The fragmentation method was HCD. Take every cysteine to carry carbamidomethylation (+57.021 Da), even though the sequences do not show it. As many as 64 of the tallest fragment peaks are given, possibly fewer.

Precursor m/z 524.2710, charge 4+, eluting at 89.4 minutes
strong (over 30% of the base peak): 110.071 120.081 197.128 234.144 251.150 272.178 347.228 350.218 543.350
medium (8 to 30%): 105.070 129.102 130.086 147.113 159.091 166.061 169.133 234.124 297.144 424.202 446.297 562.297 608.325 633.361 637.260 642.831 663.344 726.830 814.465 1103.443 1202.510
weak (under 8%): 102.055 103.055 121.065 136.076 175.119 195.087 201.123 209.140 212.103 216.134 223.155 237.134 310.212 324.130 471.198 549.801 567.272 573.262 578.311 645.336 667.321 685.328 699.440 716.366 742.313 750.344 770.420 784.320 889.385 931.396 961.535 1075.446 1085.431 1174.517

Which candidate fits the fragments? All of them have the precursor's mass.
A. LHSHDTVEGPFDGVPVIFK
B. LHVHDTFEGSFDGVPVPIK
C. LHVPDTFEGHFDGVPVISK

C
Totals of matched b and y ions: 2 for A, 4 for B and 19 for C.

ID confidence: high
Labelled peaks: 251.150 b2+; 350.218 b3+; 120.081 imm F; 272.178 y5++; 543.350 y5+; 234.144 y2+; 110.071 imm H; 347.228 y3+; 197.128 VP internal; 169.133 VP-CO internal; 129.102 y1-H2O+; 147.113 y1+; 446.297 y4+; 130.086 y1-NH3+; 642.831 y12++; 663.344 b6+; 814.465 y8+; 562.297 b5+; 726.830 b13++; 310.212 PVI internal; 567.272 b10++; 223.155 a2+; 324.130 EGH internal; 961.535 y9+; 216.134 y2-H2O+; 237.134 HV internal; 195.087 GH internal; 699.440 y7+; 716.366 y13++; 102.055 imm E; 549.801 y10++; 645.336 b6-H2O+; 201.123 IS internal; 209.140 HV-CO internal; 578.311 y11++; 471.198 FEGH internal